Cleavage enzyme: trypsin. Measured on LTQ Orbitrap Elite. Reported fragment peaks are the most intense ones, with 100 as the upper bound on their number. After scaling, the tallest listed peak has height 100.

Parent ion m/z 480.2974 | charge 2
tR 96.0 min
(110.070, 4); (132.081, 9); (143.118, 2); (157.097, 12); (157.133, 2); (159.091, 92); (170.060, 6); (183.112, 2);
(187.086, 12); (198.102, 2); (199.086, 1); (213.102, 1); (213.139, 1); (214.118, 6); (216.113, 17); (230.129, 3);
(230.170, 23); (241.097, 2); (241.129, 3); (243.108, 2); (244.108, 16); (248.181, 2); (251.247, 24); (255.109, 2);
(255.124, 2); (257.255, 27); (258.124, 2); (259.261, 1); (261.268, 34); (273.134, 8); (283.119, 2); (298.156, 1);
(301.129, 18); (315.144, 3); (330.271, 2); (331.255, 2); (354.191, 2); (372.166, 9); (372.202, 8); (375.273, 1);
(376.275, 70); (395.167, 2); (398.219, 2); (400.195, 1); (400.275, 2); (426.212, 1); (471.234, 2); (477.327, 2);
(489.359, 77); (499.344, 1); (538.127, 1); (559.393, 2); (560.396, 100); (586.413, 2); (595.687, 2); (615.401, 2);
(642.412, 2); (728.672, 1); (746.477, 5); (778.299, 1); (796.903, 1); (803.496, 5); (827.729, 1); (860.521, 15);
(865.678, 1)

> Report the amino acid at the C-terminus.
Lysine (K)

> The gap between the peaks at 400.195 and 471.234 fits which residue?
The match is alanine (A): gap 71.039, residue mass 71.037.

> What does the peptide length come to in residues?
7 residues long.

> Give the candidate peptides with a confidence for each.
VGGWALK(+229.16) 99%

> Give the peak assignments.
y3 (560.40); imm W (159.09); y2 (489.36); y1 (376.28); whole tag (230.17); internal-GGW (301.13); internal-GW-CO (216.11); internal-GW (244.11); y6 (860.52); b2 (157.10); internal-GGWA (372.17); a4 (372.20); b3 (214.12); y4 (746.48); y5 (803.50); internal-WA-CO (230.13); internal-GWA (315.14); b5 (471.23); internal-WA (258.12); b4 (400.20)

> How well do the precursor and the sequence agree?
m/z (calc) = 480.2974; error = 0.0 ppm.